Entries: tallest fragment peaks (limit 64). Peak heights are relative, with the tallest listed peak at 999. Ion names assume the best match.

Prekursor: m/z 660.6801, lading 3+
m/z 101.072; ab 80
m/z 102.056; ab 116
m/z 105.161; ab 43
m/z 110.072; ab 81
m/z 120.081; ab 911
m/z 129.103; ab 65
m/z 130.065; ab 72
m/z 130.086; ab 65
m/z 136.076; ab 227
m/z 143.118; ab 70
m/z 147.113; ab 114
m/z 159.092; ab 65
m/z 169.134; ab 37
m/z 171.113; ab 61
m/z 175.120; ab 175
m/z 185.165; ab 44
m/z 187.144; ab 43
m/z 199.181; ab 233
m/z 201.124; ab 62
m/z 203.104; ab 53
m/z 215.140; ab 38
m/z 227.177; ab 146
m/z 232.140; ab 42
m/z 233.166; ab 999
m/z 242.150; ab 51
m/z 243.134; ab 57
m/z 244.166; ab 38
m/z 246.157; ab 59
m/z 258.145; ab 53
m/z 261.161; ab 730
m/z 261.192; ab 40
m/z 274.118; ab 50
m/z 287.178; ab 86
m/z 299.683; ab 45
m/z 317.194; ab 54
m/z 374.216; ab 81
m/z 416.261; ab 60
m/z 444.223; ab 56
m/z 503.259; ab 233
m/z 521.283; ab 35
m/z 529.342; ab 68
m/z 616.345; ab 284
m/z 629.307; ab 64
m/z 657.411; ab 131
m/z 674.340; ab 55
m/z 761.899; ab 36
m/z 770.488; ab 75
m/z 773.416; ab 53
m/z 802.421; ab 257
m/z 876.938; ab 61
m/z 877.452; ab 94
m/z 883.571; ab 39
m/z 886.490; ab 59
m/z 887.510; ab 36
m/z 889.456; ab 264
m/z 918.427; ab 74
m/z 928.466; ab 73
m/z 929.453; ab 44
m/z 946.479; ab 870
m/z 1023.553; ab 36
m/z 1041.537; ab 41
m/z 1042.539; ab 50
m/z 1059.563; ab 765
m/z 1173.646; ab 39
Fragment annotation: imm(Q) (101.072), imm(E) (102.056), y1 (175.120), b2 (203.104), y2 (246.157), y3 (317.194), y4 (416.261), y5 (529.342), y6 (657.411), y7 (770.488), y8 (883.571), y16++ (889.456)
Best hit: TTM[Oxidation]AGLTM[Oxidation]EELIQLVAAR [probable]
Mods: oxidation on M3 and oxidation on M8
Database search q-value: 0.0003
Protein: RING finger protein 214 (RNF214, Q8ND24)
Location: 586-603
Protein's organism: Homo sapiens
Observed mass: 1979.018 Da
Further peaks fit a co-eluting peptide: FLLGSWLEQAR/2 at m/z 660.36, with b2 (261.161), y3 (374.216), y4 (503.259), y5 (616.345), y6 (802.421), y8 (946.479), y9 (1059.563)

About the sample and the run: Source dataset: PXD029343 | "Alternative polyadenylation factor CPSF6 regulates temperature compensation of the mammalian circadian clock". Material from Homo sapiens was analysed. Peptides were generated by digestion with trypsin. The instrument in this experiment was Q Exactive HF; ions were fragmented by HCD.